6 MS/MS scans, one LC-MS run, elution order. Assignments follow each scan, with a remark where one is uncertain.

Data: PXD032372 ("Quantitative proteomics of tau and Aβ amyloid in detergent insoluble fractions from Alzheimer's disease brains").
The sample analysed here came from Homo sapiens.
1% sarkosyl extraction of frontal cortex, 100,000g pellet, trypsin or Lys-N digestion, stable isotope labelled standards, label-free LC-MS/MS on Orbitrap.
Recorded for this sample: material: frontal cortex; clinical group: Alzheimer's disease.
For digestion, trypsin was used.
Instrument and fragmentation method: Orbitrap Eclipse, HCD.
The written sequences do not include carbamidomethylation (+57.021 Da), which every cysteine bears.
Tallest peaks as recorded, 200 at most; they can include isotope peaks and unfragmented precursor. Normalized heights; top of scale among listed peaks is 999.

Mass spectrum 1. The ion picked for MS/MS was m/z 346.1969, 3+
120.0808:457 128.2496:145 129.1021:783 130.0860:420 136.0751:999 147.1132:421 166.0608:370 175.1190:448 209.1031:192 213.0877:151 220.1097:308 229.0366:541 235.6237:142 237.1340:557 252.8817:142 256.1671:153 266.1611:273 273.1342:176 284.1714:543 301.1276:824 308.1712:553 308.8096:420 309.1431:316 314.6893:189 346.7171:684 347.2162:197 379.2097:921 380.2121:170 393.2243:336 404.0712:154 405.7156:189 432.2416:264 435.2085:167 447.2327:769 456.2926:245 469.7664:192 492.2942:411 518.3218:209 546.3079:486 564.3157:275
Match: none found
Observed mass: 1035.569 Da

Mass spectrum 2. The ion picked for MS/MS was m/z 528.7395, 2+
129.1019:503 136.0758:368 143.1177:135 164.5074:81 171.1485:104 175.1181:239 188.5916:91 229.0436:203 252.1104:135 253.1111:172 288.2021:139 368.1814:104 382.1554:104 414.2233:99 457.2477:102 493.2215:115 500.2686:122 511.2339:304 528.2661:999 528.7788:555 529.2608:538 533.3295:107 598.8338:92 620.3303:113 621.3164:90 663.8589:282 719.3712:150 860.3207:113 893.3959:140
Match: none found
Observed mass: 1055.464 Da

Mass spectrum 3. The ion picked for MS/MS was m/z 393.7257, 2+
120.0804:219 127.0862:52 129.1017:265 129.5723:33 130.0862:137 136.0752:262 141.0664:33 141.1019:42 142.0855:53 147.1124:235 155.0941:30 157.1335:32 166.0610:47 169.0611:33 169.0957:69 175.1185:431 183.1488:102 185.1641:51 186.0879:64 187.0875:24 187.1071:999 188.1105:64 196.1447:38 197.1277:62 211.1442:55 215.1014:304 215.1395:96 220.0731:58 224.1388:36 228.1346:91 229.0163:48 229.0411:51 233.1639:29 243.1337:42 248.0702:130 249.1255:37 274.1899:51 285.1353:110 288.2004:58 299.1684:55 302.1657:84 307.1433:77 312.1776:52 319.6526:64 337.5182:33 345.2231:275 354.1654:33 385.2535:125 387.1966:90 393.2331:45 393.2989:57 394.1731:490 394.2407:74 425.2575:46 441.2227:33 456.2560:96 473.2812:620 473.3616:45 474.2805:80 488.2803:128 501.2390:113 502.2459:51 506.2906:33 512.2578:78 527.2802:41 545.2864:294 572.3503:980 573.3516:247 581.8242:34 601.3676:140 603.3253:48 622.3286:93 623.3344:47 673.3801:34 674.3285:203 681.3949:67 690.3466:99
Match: DVVQAVR - 85%; alternatively something else - 15%
Modifications: none
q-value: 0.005
Source protein: 1-phosphatidylinositol 4,5-bisphosphate phosphodiesterase delta-3 (PLCD3, Q8N3E9)
Protein's organism: Homo sapiens
Observed mass: 785.437 Da
Ion assignments: 175.1185 y1; 187.1071 a2; 188.1105 a2 isotope; 215.1014 b2; 228.1346 internal VQ; 274.1899 y2; 299.1684 internal VQA; 345.2231 y3; 456.2560 y4-17; 473.2812 y4; 474.2805 y4 isotope; 572.3503 y5; 573.3516 y5 isotope

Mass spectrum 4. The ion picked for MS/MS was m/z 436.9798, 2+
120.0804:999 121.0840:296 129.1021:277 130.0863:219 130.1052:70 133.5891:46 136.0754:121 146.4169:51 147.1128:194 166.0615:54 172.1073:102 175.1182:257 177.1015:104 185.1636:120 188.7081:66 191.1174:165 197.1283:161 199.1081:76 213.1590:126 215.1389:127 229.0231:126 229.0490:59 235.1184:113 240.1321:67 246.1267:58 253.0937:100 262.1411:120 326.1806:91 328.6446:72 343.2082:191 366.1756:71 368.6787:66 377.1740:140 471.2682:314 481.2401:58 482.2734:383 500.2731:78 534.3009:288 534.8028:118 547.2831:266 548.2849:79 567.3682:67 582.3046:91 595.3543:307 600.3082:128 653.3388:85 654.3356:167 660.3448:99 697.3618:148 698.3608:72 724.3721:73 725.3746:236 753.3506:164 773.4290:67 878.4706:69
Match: no confident match
Observed mass: 871.945 Da

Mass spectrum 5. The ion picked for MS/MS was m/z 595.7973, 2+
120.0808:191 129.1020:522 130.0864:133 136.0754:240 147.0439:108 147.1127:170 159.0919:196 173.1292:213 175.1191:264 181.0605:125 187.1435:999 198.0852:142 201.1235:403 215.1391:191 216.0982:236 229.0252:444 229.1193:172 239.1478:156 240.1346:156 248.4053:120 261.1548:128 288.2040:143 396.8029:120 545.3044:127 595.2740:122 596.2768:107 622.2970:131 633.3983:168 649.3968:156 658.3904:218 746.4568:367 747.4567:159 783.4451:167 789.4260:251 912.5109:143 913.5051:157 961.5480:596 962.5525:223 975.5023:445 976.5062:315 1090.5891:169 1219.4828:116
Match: SQWMLEQLR - 85%; alternatively something else - 15%
Modifications: none
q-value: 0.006
Source protein: Syntaxin-binding protein 6 (STXBP6, Q8NFX7)
Protein's organism: Homo sapiens
Observed mass: 1189.580 Da
Ion assignments: 159.0919 immonium W; 175.1191 y1; 198.0852 b2-18; 216.0982 b2; 288.2040 y2; 545.3044 y4; 658.3904 y5; 789.4260 y6; 975.5023 y7; 976.5062 y7 isotope

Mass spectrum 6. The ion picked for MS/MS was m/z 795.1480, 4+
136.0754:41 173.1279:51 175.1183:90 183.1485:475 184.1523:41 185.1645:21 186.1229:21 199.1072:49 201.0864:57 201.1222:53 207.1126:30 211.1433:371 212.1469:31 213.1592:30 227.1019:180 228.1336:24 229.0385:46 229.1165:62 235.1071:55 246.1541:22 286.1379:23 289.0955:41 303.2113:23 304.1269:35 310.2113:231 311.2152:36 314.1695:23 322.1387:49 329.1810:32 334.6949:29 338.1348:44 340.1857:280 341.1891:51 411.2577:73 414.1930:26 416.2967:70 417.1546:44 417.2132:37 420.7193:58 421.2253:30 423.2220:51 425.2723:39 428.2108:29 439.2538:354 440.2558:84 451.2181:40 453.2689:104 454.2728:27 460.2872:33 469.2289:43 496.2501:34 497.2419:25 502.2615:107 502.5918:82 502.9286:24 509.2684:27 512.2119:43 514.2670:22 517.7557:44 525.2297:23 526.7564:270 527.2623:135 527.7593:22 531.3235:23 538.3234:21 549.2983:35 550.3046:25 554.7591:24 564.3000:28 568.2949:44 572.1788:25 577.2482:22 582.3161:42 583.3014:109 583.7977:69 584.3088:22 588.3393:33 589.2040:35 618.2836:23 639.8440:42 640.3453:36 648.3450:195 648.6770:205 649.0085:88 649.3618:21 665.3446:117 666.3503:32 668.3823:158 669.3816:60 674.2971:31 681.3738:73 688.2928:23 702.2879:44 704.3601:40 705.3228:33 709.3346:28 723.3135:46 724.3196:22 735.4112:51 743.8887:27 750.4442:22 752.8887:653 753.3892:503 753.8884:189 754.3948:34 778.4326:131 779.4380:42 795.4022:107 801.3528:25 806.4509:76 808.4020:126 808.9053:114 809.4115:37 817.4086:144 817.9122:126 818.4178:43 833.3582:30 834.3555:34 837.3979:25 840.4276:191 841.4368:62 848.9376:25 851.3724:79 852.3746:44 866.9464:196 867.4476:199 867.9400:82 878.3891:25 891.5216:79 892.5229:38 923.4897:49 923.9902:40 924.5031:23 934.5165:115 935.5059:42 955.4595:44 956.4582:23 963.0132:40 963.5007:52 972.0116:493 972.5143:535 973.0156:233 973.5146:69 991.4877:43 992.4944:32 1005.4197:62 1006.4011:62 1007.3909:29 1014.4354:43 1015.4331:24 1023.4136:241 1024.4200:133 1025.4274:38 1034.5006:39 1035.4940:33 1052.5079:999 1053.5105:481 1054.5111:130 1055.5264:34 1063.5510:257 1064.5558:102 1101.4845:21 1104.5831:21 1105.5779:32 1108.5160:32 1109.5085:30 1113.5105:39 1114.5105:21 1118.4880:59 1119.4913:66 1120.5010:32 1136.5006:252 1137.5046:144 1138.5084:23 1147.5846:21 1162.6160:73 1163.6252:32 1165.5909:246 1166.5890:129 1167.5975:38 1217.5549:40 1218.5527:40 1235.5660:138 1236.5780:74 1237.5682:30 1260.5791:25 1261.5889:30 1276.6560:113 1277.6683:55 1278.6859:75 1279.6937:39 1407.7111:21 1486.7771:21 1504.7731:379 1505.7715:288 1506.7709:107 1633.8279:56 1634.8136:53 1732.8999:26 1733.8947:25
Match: no confident match
Observed mass: 3176.563 Da